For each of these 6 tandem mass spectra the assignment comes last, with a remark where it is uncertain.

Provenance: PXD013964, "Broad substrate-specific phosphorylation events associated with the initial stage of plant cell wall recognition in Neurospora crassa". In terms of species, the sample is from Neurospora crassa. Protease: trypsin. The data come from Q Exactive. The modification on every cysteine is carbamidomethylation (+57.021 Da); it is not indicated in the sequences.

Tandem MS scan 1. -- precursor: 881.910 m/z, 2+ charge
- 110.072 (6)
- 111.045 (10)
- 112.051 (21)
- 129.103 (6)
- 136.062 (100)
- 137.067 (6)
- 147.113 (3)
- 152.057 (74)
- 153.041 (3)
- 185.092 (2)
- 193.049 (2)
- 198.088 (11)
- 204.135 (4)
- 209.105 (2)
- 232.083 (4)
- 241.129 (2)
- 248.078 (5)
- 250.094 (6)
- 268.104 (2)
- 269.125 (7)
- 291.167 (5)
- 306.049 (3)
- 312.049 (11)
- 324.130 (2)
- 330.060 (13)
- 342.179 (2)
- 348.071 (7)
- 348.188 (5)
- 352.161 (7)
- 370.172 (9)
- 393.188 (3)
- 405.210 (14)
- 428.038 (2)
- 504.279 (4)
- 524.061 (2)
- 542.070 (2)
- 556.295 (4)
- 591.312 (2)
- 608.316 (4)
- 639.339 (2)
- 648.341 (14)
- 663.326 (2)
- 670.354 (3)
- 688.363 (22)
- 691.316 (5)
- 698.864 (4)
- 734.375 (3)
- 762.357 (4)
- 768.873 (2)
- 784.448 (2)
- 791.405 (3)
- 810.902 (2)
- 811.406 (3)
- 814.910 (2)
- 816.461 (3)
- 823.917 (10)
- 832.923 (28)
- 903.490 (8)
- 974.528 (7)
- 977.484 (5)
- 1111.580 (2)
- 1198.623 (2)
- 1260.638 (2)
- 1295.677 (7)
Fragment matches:
ion	m/z
y(1) +K	147.113
y(2) +G	204.135
y(3) +S	291.167
y(4) +G	348.188
y(5) +G	405.210
y(6) +V	504.279
y(7) +S	591.312
y(8) +P	688.363
y(9) +K	816.461
y(10) +S	903.490
y(11) +A	974.528
y(12) +H	1111.580
y(12)²⁺	556.295
y(13) +S	1198.623
y(14) +P	1295.677
y(14)²⁺	648.341
y(15)²⁺ +T	698.864
y(16)²⁺ +A	734.375
y(18)²⁺ +GG	791.405
y(1)-H2O	129.103
y(8)-H2O	670.354
y(14)-H2O²⁺	639.339
b(3)-H3PO4	198.088
b(4)-H3PO4	269.125
b(5)-H3PO4	370.172
b(8)-H3PO4	691.316
b(9)-H3PO4	762.357
b(11)-H3PO4	977.484
b(14)-H3PO4	1260.638
prec-H3PO4²⁺	832.923
int PSHA	393.188
int PSHASK	608.316
immonium H	110.072
Peptide call: T(ph)GGATPSHASKPSVGGSGK, high, 99%
Formula: C69H116N23O29P

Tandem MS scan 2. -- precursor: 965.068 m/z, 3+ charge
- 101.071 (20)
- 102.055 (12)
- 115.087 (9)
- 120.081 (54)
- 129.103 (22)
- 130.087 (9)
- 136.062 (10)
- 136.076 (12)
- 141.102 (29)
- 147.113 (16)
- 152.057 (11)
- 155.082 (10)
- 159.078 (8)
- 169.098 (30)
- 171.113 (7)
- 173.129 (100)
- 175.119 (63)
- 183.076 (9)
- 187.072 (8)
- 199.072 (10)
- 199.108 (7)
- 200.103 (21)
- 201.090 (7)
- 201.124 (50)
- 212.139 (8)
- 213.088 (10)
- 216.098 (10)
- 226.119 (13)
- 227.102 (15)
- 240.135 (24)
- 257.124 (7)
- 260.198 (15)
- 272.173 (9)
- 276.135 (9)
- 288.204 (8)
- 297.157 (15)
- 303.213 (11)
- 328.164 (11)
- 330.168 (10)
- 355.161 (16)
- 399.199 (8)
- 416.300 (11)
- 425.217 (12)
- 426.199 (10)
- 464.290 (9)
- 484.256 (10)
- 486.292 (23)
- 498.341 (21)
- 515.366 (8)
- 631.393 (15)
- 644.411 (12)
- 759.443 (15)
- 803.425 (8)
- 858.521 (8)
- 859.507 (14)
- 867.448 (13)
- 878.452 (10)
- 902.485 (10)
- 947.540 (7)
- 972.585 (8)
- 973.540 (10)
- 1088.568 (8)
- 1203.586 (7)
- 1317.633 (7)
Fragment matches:
ion	m/z
y(1) +R	175.119
y(2) +K	303.213
y(3) +I	416.300
y(4) +V	515.366
y(5) +E	644.411
y(6) +D	759.443
y(7) +V	858.521
y(8) +D	973.540
y(9) +D	1088.568
y(10) +D	1203.586
y(11) +N	1317.633
b(2) +SL	201.124
b(3) +E	330.168
y(4)-NH3	498.341
a(2)	173.129
int QS	216.098
int FQ	276.135
immonium Q	101.071
immonium E	102.055
immonium F	120.081
Peptide call: SLESS(ph)FQSDGDDDLNDDDVDEVIKR, very low, 35%; else SLES(ph)SFQSDGDDDLNDDDVDEVIKR, very low, 35%; else SLESSFQS(ph)DGDDDLNDDDVDEVIKR, very low, 25%
The fragments leave the site open.

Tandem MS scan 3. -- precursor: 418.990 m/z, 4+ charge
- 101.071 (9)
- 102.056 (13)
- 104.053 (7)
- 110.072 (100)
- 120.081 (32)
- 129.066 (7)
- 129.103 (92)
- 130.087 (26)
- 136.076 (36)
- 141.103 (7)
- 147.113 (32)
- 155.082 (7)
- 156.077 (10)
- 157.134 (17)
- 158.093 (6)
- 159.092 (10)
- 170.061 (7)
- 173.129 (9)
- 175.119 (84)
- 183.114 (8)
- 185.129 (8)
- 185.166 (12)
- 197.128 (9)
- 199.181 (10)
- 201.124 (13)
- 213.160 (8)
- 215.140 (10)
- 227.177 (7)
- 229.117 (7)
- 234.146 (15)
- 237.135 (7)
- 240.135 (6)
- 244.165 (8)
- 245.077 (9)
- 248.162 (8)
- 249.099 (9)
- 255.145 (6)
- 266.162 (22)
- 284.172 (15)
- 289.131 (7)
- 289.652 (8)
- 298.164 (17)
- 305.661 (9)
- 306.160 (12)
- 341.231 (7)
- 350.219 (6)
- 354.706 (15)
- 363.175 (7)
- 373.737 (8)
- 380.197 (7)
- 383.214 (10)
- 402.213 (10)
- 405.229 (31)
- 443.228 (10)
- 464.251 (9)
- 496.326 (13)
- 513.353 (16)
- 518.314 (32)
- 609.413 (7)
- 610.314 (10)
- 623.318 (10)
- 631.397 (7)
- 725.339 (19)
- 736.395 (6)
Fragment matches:
ion	m/z
y(1) +K	147.113
y(2) +H	284.172
y(4) +LV	496.326
y(5) +I	609.413
y(6)²⁺ +H	373.737
b(8)²⁺	464.251
y(1)-H2O	129.103
y(1)-NH3	130.087
y(2)-H2O	266.162
int LVH	350.219
int IEH	380.197
int KQAD	443.228
immonium Q	101.071
immonium E	102.056
immonium H	110.072
Peptide call: IKQADEIEHILVHK, fairly high, 90%
Formula: C75H125N21O22

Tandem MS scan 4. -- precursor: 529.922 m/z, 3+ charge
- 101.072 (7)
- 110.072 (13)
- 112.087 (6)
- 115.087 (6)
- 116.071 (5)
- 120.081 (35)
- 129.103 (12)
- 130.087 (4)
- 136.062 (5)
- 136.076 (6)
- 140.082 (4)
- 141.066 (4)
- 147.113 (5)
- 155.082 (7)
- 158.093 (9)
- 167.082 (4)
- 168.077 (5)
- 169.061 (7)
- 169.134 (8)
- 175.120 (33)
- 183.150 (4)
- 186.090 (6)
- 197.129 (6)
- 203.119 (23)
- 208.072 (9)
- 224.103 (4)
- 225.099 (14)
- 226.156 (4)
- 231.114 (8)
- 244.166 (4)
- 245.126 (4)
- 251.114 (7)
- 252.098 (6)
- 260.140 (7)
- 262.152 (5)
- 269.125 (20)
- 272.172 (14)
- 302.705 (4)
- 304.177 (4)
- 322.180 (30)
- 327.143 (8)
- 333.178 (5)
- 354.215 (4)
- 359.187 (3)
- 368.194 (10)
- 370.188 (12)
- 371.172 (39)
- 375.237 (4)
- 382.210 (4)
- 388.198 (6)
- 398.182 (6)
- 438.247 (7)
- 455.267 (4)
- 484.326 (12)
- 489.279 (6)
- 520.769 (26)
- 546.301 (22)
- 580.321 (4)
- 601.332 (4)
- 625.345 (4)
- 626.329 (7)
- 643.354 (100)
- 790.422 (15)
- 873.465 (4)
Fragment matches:
ion	m/z
y(1) +R	175.120
y(4) +PLV	484.326
b(2) +HS	225.099
y(1)-NH3	158.093
y(8)-H3PO4²⁺	455.267
immonium Q	101.072
immonium H	110.072
immonium R-NH3	112.087
Peptide call: HSPSTAS(ph)LDQPLVR, medium, 65%; else HSPS(ph)TASLDQPLVR, very low, 10%; else HSPST(ph)ASLDQPLVR, very low, 10%
The fragments leave the site open.

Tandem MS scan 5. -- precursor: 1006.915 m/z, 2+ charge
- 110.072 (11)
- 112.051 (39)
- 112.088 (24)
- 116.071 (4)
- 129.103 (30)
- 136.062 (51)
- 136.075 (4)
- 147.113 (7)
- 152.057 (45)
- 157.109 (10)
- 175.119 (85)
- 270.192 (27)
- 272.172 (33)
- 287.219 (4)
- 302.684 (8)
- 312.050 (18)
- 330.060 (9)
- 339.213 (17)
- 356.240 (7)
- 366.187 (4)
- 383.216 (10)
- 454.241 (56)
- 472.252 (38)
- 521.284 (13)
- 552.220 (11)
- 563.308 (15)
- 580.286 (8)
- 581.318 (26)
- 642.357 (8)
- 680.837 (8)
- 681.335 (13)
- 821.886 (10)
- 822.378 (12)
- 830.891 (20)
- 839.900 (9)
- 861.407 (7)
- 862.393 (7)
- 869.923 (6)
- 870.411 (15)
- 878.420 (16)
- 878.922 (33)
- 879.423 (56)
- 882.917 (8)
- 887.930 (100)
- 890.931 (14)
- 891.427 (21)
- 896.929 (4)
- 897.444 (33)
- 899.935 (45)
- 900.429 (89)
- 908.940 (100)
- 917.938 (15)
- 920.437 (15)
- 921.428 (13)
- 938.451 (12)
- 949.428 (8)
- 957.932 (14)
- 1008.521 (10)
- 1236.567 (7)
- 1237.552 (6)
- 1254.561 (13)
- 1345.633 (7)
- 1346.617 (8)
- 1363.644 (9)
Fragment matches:
ion	m/z
y(1) +R	175.119
b(2) +RL	270.192
b(4) +S(ph)D	552.220
y(1)-H2O	157.109
y(4)-H3PO4	563.308
y(7)-H3PO4	920.437
y(12)-H3PO4	1363.644
b(3)-H3PO4	339.213
b(4)-H3PO4	454.241
b(8)-H2O	862.393
b(9)-H3PO4	897.444
b(12)-H3PO4	1254.561
prec-H3PO4²⁺	957.932
immonium R-NH3	112.088
immonium Y	136.075
Peptide call: RLS(ph)DGSIADNQDYS(ph)RR, fairly high, 85%
Formula: C74H123N27O35P2

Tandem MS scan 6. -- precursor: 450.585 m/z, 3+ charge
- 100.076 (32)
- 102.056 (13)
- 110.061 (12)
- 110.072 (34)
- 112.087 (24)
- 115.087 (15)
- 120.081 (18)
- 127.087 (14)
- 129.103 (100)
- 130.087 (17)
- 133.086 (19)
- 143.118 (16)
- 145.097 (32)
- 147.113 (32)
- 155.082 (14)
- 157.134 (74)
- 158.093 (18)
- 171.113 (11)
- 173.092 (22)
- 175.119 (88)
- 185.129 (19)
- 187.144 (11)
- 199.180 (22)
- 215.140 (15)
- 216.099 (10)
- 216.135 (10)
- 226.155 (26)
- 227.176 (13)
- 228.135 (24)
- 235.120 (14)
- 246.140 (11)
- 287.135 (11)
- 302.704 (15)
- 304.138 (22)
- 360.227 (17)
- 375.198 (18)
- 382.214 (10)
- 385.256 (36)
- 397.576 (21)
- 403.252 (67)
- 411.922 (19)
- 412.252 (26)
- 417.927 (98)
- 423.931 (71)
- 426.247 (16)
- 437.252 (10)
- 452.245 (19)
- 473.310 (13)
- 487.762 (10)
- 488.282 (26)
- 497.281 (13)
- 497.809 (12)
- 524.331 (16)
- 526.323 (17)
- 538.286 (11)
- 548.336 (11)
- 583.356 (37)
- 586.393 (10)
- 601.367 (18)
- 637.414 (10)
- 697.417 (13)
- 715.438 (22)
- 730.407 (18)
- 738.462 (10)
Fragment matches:
ion	m/z
y(1) +R	175.119
y(3) +PI	385.256
y(1)-NH3	158.093
y(4)-NH3	524.331
y(5)-NH3	637.414
y(6)-NH3	738.462
y(9)-H3PO4²⁺	497.809
y(9)-NH3²⁺	538.286
y(10)-H3PO4²⁺	548.336
b(4)-H3PO4	426.247
b(5)-H3PO4	497.281
prec-H3PO4³⁺	417.927
immonium R-NH3	112.087
Peptide call: RTS(ph)VATIRPIR, medium, 80%; else RT(ph)SVATIRPIR, very low, 20%
The fragments leave the site open.